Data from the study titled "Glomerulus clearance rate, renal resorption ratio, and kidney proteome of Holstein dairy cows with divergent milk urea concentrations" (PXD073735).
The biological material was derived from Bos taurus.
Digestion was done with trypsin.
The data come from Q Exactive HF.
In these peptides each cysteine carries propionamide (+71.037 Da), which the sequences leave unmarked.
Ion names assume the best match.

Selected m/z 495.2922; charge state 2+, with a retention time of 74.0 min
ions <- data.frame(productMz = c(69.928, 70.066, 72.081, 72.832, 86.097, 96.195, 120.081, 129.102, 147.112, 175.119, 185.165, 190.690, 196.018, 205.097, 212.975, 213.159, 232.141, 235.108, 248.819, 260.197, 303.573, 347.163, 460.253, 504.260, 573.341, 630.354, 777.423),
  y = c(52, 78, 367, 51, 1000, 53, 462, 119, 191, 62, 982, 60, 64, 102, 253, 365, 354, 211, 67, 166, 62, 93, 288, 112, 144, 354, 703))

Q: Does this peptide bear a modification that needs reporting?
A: Yes, namely deamidation on N7.

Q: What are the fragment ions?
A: 72.081 is imm V, 86.097 is imm L/I, 120.081 is imm F, 175.119 is y1, 185.165 is a2, 205.097 is FG internal, 213.159 is b2, 232.141 is y2, 347.163 is y3, 460.253 is y4, 573.341 is y5, 630.354 is y6, 777.423 is y7

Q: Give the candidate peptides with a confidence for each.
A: LVFGILN[Deamidated]GR (99%)

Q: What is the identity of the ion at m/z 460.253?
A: The peak at m/z 460.253 is assigned to y4, which represents the last 4 residues (LNGR), charge 1+.

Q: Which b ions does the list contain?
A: b2.